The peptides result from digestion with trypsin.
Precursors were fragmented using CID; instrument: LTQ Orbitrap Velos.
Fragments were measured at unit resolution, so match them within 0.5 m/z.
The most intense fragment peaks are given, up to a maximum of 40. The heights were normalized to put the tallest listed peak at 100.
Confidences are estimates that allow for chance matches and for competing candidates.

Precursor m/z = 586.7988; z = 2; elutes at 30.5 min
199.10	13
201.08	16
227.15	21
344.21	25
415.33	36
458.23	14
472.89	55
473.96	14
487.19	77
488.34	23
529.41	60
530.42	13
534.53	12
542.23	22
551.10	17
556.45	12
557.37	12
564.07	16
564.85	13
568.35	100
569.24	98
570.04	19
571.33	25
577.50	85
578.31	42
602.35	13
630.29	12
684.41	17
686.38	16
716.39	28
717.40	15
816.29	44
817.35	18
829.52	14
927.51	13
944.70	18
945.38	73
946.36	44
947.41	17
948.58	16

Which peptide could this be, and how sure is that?
DLDLNDPSKR
Estimated confidence: confident, 99%

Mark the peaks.
- 577.50: p-H2O²⁺
- 487.19: y4
- 529.41: y9²⁺
- 472.89: y8²⁺
- 415.33: y7²⁺
- 716.39: y6
- 344.21: b3
- 571.33: b5
- 488.34: y4 13C
- 201.08: a2
- 686.38: b6
- 717.40: y6 13C
- 829.52: y7
- 927.51: y8-NH3
- 602.35: y5

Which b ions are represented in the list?
b3, b5 and b6.